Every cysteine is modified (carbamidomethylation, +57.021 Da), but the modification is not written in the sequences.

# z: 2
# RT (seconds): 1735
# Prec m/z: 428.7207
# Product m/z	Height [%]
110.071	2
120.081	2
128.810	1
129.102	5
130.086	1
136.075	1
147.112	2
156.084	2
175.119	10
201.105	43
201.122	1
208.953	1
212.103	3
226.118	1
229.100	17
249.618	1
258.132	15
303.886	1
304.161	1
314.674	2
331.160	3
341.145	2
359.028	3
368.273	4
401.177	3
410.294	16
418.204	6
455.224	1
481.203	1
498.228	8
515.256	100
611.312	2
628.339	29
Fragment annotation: 175.119 (y1); 418.204 (y4); 515.256 (y5); 258.132 (y5++); 628.339 (y6); 314.674 (y6++); 229.100 (b2); 401.177 (y4-NH3); 498.228 (y5-NH3); 249.618 (y5-NH3++); 611.312 (y6-NH3); 201.105 (a2); 341.145 (int PDGA)
Putative peptide: MPLPDGAR - confident
Mods: none; Chemical formula: C36H61N11O11S; Monoisotopic mass: 855.4273 Da; Mass error: -0.5 ppm; Backbone bonds with an ion: 4 of 7; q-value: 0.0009; Residues whose order the peaks leave open: M1-P2, D5-A7

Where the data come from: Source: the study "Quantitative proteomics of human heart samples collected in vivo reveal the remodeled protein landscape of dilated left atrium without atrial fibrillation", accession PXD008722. Origin (species): Homo sapiens. Protein digestion was performed with trypsin. MS instrument: Q Exactive | fragmentation: HCD.